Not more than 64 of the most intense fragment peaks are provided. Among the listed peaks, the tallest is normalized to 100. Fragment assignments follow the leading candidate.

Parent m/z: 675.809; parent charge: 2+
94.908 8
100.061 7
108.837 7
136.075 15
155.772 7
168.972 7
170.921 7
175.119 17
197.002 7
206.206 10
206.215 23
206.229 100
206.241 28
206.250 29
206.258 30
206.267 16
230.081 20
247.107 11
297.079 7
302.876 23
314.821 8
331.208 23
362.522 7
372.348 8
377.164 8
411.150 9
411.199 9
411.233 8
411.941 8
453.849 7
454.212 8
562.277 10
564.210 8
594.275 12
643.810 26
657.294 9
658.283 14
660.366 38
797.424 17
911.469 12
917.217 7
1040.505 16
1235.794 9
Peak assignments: y(1) at 175.119; y(3) at 331.208; y(6) at 660.366; y(7) at 797.424; y(8) at 911.469; y(9) at 1040.505; y(10)(2+) at 594.275; y(10)-CH4SO(2+) at 562.277; b(2)-CH4SO at 247.107; precursor-CH4SO(2+) at 643.810; imm(Y) at 136.075
Match: YM[+15.9949]ENHSIEGVR
Probability correct: 0.99
Molecular formula: C56H87N17O20S
Calculated mass: 1349.6034 Da
Matched intensity: 30%
Protein match: Pre-mRNA-processing factor 39 (Prpf39, Q8K2Z2)
Organism: Mus musculus
Precursor neutral mass: 1349.603 Da

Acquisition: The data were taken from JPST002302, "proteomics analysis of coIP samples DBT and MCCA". Taxon: Mus musculus. Sample conditions: treatment: IgG control pull-down. The protein sample was treated with trypsin for digestion. Precursors were fragmented using HCD; instrument: Q Exactive.